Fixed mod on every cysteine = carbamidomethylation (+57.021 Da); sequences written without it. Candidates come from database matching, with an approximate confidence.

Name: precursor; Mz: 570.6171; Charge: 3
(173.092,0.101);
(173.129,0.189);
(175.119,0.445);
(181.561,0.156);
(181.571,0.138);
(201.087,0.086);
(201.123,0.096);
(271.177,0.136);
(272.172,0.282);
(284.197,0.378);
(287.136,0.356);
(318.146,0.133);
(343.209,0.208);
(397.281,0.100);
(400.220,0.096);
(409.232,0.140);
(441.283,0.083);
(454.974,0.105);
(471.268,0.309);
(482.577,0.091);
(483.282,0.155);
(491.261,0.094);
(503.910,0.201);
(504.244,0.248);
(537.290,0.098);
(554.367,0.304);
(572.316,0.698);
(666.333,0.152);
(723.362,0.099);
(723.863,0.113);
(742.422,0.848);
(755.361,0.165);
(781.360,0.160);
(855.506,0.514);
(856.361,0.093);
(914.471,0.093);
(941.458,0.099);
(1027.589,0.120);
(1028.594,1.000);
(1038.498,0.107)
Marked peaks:
175.119: y1
272.172: y2
504.244: y13+++ M+1
503.910: y13+++
173.129: a2
755.361: y13++
781.360: y6
666.333: y5
409.232: y3
723.863: y13-CH4SO++ M+1
1038.498: y9
723.362: y13-CH4SO++
537.290: y4
201.123: b2
Peptide matches:
#1 VTPM[+15.9949]GK[+42.0106]GSIDEQHPR (confidence 99%)
Modified residues: oxidation on M4 and acetylation on K6
Molecular formula: C71H116N22O25S
Theoretical neutral mass: 1708.8203 Da
Intensity explained: 28%
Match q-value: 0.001
Protein: Pyruvate decarboxylase isozyme 1 (PDC1, P06169)
Position in protein: 244-258
Species: Saccharomyces cerevisiae
Precursor neutral mass: 1708.829 Da

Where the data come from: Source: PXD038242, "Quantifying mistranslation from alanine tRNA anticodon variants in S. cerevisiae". Source species: Saccharomyces cerevisiae. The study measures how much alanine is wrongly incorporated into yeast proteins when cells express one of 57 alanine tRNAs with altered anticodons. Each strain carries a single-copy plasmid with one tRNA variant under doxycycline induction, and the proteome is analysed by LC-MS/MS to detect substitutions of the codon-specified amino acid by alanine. Conditions of this sample: material: cells; medium: medium lacking leucine and uracil. The enzyme used for digestion was trypsin. Recorded with HCD fragmentation (instrument: Orbitrap Eclipse).